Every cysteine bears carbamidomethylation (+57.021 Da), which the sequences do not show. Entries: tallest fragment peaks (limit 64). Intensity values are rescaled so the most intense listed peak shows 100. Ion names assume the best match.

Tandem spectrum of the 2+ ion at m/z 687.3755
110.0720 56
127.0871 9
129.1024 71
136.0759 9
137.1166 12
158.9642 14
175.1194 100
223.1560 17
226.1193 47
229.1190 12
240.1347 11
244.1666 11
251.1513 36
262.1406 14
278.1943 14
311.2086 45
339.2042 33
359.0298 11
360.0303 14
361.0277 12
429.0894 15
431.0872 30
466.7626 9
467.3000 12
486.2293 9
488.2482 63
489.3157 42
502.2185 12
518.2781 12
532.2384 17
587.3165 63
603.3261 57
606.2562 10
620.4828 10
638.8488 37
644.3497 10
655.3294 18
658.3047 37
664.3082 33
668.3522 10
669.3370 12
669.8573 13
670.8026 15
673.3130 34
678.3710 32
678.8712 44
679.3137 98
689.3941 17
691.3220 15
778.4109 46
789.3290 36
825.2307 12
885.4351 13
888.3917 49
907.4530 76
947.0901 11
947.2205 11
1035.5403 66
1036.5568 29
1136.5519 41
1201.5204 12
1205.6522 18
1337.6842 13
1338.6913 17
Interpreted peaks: 175.1194 y(1), 907.4530 y(8), 1035.5403 y(9), 587.3165 y(5)-NH3, 603.3261 y(11)++, 226.1193 b(3), 778.4109 y(7), 311.2086 a(4), 678.8712 p-H2O++ isotope, 489.3157 y(4), 638.8488 y(12)++, 339.2042 b(4), 678.3710 p-H2O++, 1205.6522 y(11), 885.4351 b(9), 467.3000 b(5), 518.2781 y(9)++
ID: PAGLKESSDKVSR
Est. probability: 99%
PTMs: none
Species: Homo sapiens
Precursor neutral mass: 1372.736 Da
Order not fixed by the main ion series: S7-D9, K10-S12

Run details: Species of origin: Homo sapiens. Experimental condition: strain: SH-SY5Y; material: cells; genotype: tetracycline-inducible TrkA expression, induced; treatment: NGF, unstimulated control (SILAC mix); method: Q Exactive, triple SILAC labelling; extract: TrkA interactome pull-down; silac time points: 0, 5, 10 min. The digestion used trypsin. Precursor fragmentation: HCD.